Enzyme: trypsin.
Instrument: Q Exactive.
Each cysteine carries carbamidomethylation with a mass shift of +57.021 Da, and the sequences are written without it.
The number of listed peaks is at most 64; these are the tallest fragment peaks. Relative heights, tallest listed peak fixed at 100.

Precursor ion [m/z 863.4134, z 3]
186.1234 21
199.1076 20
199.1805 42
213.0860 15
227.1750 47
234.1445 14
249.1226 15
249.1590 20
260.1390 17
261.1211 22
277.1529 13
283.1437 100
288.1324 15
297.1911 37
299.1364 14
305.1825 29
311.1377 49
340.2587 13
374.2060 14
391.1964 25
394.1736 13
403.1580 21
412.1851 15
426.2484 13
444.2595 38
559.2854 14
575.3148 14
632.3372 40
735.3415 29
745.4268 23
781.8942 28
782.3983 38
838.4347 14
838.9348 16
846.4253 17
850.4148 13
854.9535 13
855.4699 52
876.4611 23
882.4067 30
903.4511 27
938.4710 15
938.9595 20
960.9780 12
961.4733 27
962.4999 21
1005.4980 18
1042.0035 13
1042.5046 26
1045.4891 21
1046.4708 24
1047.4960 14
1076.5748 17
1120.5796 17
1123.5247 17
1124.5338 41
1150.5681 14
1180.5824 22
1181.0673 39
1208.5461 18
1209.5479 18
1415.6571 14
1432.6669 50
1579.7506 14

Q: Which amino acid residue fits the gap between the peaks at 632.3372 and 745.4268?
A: With a residue mass of 113.0841, leucine or isoleucine (L/I) matches the gap of 113.0896.

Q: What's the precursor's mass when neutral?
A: Neutral mass = 3 × (m/z − 1.00728) = 2587.218 Da.

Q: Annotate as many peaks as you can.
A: 283.1437 is a2 | 1432.6669 is y13 | 311.1377 is b2 | 632.3372 is y6 | 444.2595 is int(PAKF) | 297.1911 is int(PAK) | 305.1825 is y3 | 876.4611 is y8 | 745.4268 is y7 | 403.1580 is int(TWD) | 1005.4980 is y9 | 412.1851 is b3 | 938.4710 is y17^2+ | 1579.7506 is y14 | 299.1364 is int(PNS) | 234.1445 is y2 | 1415.6571 is y13-NH3 | 394.1736 is b3-H2O

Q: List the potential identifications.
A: YFTWDPAKFPNSEEMINNVASK
Certainty: 99%
Alternatives: n/a

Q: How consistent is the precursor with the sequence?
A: From the calculated m/z, 863.4091, an error of +5.0 ppm follows.

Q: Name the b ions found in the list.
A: b2 and b3.

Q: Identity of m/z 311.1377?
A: The signal at m/z 311.1377 is annotated b2: the first 2 residues (YF), charge 1+.

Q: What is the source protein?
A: Glycoside hydrolase family 31 TIM barrel domain-containing protein (DPMN_094359, A0A9D4L4M4), residues 48 to 69.